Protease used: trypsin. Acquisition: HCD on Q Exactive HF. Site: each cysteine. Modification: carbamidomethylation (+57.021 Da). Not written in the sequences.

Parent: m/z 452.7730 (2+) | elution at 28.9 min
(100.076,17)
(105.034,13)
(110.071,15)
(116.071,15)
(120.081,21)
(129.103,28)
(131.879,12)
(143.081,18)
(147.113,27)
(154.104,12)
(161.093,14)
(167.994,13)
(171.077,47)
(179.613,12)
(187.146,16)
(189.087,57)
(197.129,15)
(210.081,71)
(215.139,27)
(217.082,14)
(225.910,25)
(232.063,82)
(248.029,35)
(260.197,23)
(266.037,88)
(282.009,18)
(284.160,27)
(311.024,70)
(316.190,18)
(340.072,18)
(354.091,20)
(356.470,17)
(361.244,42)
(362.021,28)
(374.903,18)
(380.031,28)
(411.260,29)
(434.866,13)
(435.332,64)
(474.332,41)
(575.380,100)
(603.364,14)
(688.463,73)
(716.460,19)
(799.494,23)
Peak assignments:
- b2, 189.09
- b2-H2O, 171.08
- y1-H2O, 129.10
- y1, 147.11
- b3-H2O, 284.16
- y2, 260.20
- y6, 716.46
- y5, 603.36
- a2, 161.09
Plausible peptides:
1. TSITELLK	45%
2. TSLTELIK	45%
Precursor neutral mass: 903.531 Da